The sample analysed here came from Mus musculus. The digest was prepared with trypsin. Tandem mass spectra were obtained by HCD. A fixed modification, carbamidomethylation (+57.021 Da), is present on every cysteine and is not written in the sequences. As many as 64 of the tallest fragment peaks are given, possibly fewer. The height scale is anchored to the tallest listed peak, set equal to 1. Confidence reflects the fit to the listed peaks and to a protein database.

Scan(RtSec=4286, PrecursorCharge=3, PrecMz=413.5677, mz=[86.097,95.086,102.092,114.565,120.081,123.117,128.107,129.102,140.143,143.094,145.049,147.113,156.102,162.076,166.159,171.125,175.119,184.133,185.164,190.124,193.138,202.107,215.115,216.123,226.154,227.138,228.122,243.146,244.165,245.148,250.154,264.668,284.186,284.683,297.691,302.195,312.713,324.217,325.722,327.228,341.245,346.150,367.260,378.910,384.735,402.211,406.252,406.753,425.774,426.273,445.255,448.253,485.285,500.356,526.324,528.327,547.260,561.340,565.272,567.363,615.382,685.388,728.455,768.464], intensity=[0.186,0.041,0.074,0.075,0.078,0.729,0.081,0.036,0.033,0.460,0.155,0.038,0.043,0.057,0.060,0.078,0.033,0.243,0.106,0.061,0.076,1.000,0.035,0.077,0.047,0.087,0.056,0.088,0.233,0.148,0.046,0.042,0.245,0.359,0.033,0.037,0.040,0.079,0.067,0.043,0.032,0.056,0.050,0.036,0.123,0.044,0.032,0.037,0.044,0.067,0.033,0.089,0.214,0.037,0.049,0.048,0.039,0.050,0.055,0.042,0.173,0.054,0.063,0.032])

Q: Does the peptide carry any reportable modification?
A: Yes. On the peptide: acetylation on the N-terminus.

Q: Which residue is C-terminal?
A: Lysine, K.

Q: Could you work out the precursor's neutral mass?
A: 1237.681 Da = 3 × (m/z − 1.00728).

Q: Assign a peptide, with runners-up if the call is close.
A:
1) [Acetyl]-LQHGSILGFPK: 85%

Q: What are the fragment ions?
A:
86.10 → imm. L/I
120.08 → imm. F
128.11 → a1
129.10 → y1-H2O
147.11 → y1
156.10 → b1
202.11 → b3-H2O^2
226.15 → y2-H2O
227.14 → y2-NH3
244.17 → y2
448.25 → y4
547.26 → b5-H2O
561.34 → y5
565.27 → b5

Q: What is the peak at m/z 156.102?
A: The ion observed at m/z 156.102 is b1. It represents the first residue (L), charge 1+.